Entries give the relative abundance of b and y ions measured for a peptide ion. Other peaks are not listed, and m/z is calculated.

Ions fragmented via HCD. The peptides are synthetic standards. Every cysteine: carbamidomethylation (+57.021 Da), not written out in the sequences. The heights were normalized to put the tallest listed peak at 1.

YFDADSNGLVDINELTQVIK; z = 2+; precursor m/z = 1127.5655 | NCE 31
```text
(147.113, 0.11) [y1]
(260.197, 0.17) [y2]
(311.139, 0.21) [b2]
(359.265, 0.14) [y3]
(426.166, 0.52) [b3]
(487.324, 0.18) [y4]
(497.203, 0.08) [b4]
(588.372, 0.27) [y5]
(612.230, 0.19) [b5]
(699.262, 0.08) [b6]
(701.456, 0.14) [y6]
(813.305, 0.07) [b7]
(830.498, 0.14) [y7]
(870.326, 0.10) [b8]
(944.541, 0.48) [y8]
(983.411, 0.11) [b9]
(1057.625, 0.25) [y9]
(1082.479, 0.07) [b10]
(1172.652, 1.00) [y10]
(1197.506, 0.03) [b11]
(1271.721, 0.79) [y11]
(1310.590, 0.03) [b12]
(1384.805, 0.20) [y12]
(1441.826, 0.43) [y13]
(1555.869, 0.19) [y14]
(1642.901, 0.19) [y15]
(1757.928, 0.12) [y16]
```

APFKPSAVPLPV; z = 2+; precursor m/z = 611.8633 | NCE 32
```text
(118.086, 0.01) [y1]
(169.097, 0.02) [b2]
(215.139, 1.00) [y2]
(316.166, 0.02) [b3]
(328.223, 0.01) [y3]
(399.729, 0.01) [b8^2+]
(425.276, 0.03) [y4]
(444.261, 0.04) [b4]
(448.255, 0.04) [b9^2+]
(504.797, 0.01) [b10^2+]
(524.344, 0.01) [y5]
(541.313, 0.01) [b5]
(553.324, 0.01) [b11^2+]
(628.345, 0.01) [b6]
(699.382, 0.03) [b7]
(779.466, 0.01) [y8]
(798.451, 0.20) [b8]
(895.504, 0.02) [b9]
(907.561, 0.01) [y9]
(1008.588, 0.21) [b10]
(1054.630, 0.01) [y10]
```

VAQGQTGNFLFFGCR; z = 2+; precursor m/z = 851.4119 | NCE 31
```text
(171.113, 0.20) [b2]
(175.119, 0.14) [y1]
(299.171, 0.19) [b3]
(335.150, 0.08) [y2]
(356.193, 0.13) [b4]
(392.171, 0.56) [y3]
(484.251, 0.05) [b5]
(539.240, 0.69) [y4]
(585.299, 0.03) [b6]
(686.308, 0.82) [y5]
(766.359, 0.02) [y13^2+]
(799.392, 0.51) [y6]
(903.432, 0.04) [b9]
(946.460, 0.38) [y7]
(1016.516, 0.02) [b10]
(1060.503, 0.24) [y8]
(1117.525, 0.89) [y9]
(1218.572, 1.00) [y10]
(1346.631, 0.23) [y11]
(1403.652, 0.77) [y12]
(1531.711, 0.06) [y13]
(1602.748, 0.02) [y14]
```

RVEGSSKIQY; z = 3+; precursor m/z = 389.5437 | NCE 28
```text
(182.081, 1.00) [y1]
(193.113, 0.06) [b3^2+]
(256.177, 0.54) [b2]
(385.219, 0.35) [b3]
(429.246, 0.19) [b8^2+]
(442.241, 0.54) [b4]
(493.275, 0.25) [b9^2+]
(529.273, 0.22) [b5]
(616.305, 0.18) [b6]
(638.351, 0.08) [y5]
(744.400, 0.14) [b7]
(782.404, 0.06) [y7]
```

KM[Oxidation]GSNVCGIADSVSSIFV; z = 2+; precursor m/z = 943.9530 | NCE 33
```text
(118.086, 0.11) [y1]
(265.155, 1.00) [y2]
(276.138, 0.07) [b2]
(420.191, 0.06) [b4]
(482.223, 0.37) [b9^2+]
(517.742, 0.23) [b10^2+]
(534.234, 0.06) [b5]
(575.255, 0.28) [b11^2+]
(618.771, 0.52) [b12^2+]
(633.302, 0.46) [b6]
(668.305, 0.18) [b13^2+]
(711.821, 0.12) [b14^2+]
(793.333, 0.26) [b7]
(850.355, 0.19) [b8]
(963.439, 0.55) [b9]
(1034.476, 0.25) [b10]
(1149.503, 0.17) [b11]
(1236.535, 0.10) [b12]
(1422.635, 0.08) [b14]
```

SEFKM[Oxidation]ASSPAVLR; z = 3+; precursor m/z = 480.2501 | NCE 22
```text
(175.119, 0.01) [y1]
(217.082, 0.26) [b2]
(278.184, 1.00) [y5^2+]
(288.203, 0.03) [y2]
(320.144, 0.01) [b5^2+]
(321.700, 0.14) [y6^2+]
(355.663, 0.08) [b6^2+]
(364.150, 0.02) [b3]
(387.271, 0.11) [y3]
(399.179, 0.08) [b7^2+]
(442.695, 0.06) [b8^2+]
(458.309, 0.17) [y4]
(474.253, 0.10) [y9^2+]
(491.221, 0.01) [b9^2+]
(492.245, 0.01) [b4]
(526.740, 0.01) [b10^2+]
(538.300, 0.05) [y10^2+]
(555.361, 0.81) [y5]
(611.834, 0.40) [y11^2+]
(639.281, 0.03) [b5]
(642.393, 0.21) [y6]
(676.356, 0.02) [y12^2+]
(710.318, 0.08) [b6]
(729.425, 0.04) [y7]
(797.350, 0.08) [b7]
(800.462, 0.01) [y8]
(884.382, 0.19) [b8]
(947.498, 0.02) [y9]
```

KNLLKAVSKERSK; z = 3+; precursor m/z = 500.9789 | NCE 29
```text
(147.113, 0.11) [y1]
(334.726, 0.03) [b6^2+]
(367.711, 0.07) [y6^2+]
(384.261, 0.05) [b7^2+]
(417.246, 0.05) [y7^2+]
(452.764, 0.11) [y8^2+]
(469.313, 0.05) [b4]
(491.824, 0.04) [b9^2+]
(516.812, 0.05) [y9^2+]
(519.289, 0.09) [y4]
(573.354, 0.14) [y10^2+]
(597.408, 0.06) [b5]
(629.896, 0.23) [y11^2+]
(647.383, 0.04) [y5]
(677.912, 0.09) [b12^2+]
(686.917, 1.00) [y12^2+]
(734.416, 0.20) [y6]
(833.484, 0.05) [y7]
```

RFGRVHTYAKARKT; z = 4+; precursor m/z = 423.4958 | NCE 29
```text
(120.066, 0.10) [y1]
(238.153, 0.09) [y4^2+]
(248.160, 0.02) [y2]
(251.814, 0.05) [b6^3+]
(259.153, 0.10) [b4^2+]
(285.496, 0.16) [b7^3+]
(302.200, 0.14) [y5^2+]
(308.688, 0.02) [b5^2+]
(337.719, 0.14) [y6^2+]
(339.851, 0.05) [b8^3+]
(361.198, 0.02) [b3]
(363.530, 0.05) [b9^3+]
(377.217, 0.43) [b6^2+]
(392.228, 0.03) [y10^3+]
(406.228, 0.26) [b10^3+]
(427.741, 0.58) [b7^2+]
(429.907, 0.07) [b11^3+]
(469.775, 0.08) [y8^2+]
(475.299, 1.00) [y4]
(481.941, 0.11) [b12^3+]
(509.272, 0.65) [b8^2+]
(512.292, 0.07) [y13^3+]
(524.639, 0.34) [b13^3+]
(538.304, 0.03) [y9^2+]
(544.791, 0.78) [b9^2+]
(587.838, 0.03) [y10^2+]
(603.394, 0.42) [y5]
(608.839, 0.13) [b10^2+]
(674.431, 0.32) [y6]
(694.399, 0.02) [y12^2+]
(837.494, 0.05) [y7]
```

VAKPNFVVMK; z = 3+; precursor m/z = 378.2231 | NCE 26
```text
(147.113, 0.17) [y1]
(171.113, 0.05) [b2]
(278.153, 0.14) [y2]
(329.190, 0.02) [b6^2+]
(377.222, 0.18) [y3]
(417.731, 0.31) [y7^2+]
(476.290, 0.09) [y4]
(481.778, 0.19) [y8^2+]
(510.303, 0.02) [b5]
(517.297, 0.35) [y9^2+]
(623.359, 0.05) [y5]
(657.372, 0.16) [b6]
(737.401, 0.05) [y6]
(756.440, 0.05) [b7]
(834.454, 1.00) [y7]
(855.509, 0.01) [b8]
```

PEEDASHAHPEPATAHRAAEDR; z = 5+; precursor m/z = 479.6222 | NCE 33
```text
(175.119, 0.14) [y1]
(227.103, 0.20) [b2]
(290.146, 0.10) [y2]
(356.145, 0.02) [b3]
(383.654, 0.03) [b7^2+]
(398.871, 0.20) [y11^3+]
(400.835, 0.08) [b11^3+]
(427.715, 0.05) [y7^2+]
(433.186, 0.05) [b12^3+]
(463.234, 0.07) [y8^2+]
(471.172, 0.04) [b4]
(487.702, 0.28) [b9^2+]
(513.757, 0.32) [y9^2+]
(549.276, 0.24) [y10^2+]
(561.263, 0.04) [y5]
(589.287, 0.13) [y16^3+]
(597.802, 1.00) [y11^2+]
(600.749, 0.07) [b11^2+]
(662.324, 0.05) [y12^2+]
(680.319, 0.03) [y19^3+]
(710.850, 0.08) [y13^2+]
(766.300, 0.04) [b7]
(837.337, 0.12) [b8]
```

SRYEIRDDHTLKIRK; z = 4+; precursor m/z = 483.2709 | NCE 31
```text
(147.113, 0.21) [y1]
(272.700, 0.05) [y4^2+]
(303.214, 0.05) [y2]
(329.242, 0.13) [y5^2+]
(379.766, 0.26) [y6^2+]
(391.520, 0.20) [b9^3+]
(403.219, 0.04) [b6^2+]
(416.298, 0.44) [y3]
(425.202, 0.24) [b10^3+]
(448.295, 0.18) [y7^2+]
(460.733, 0.13) [b7^2+]
(465.612, 0.67) [y11^3+]
(505.809, 0.05) [y8^2+]
(518.246, 1.00) [b8^2+]
(536.246, 0.57) [b4]
(544.393, 0.65) [y4]
(563.322, 0.12) [y9^2+]
(586.776, 0.61) [b9^2+]
(595.324, 0.09) [b14^3+]
(637.300, 0.19) [b10^2+]
(657.477, 0.29) [y5]
(693.842, 0.05) [b11^2+]
(758.525, 0.07) [y6]
```

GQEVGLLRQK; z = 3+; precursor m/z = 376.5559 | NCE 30
```text
(147.113, 0.15) [y1]
(186.087, 0.33) [b2]
(272.682, 0.11) [y4^2+]
(275.171, 0.02) [y2]
(315.130, 0.02) [b3]
(329.224, 0.10) [y5^2+]
(357.735, 0.76) [y6^2+]
(407.269, 0.35) [y7^2+]
(431.272, 0.27) [y3]
(471.790, 0.09) [y8^2+]
(544.357, 0.64) [y4]
(657.441, 0.10) [y5]
(714.462, 1.00) [y6]
(813.531, 0.06) [y7]
```

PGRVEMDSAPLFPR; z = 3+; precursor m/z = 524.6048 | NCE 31
```text
(155.081, 0.08) [b2]
(175.119, 0.18) [y1]
(270.150, 0.04) [b5^2+]
(272.172, 0.09) [y2]
(315.192, 0.51) [y5^2+]
(335.671, 0.02) [b6^2+]
(350.711, 0.02) [y6^2+]
(393.184, 0.20) [b7^2+]
(419.240, 0.26) [y3]
(436.700, 0.10) [b8^2+]
(472.219, 0.02) [b9^2+]
(532.324, 0.22) [y4]
(539.294, 0.09) [b5]
(629.377, 1.00) [y5]
(670.334, 0.07) [b6]
(700.414, 0.08) [y6]
(785.361, 0.17) [b7]
(787.446, 0.08) [y7]
(872.393, 0.18) [b8]
(902.473, 0.02) [y8]
(943.430, 0.24) [b9]
```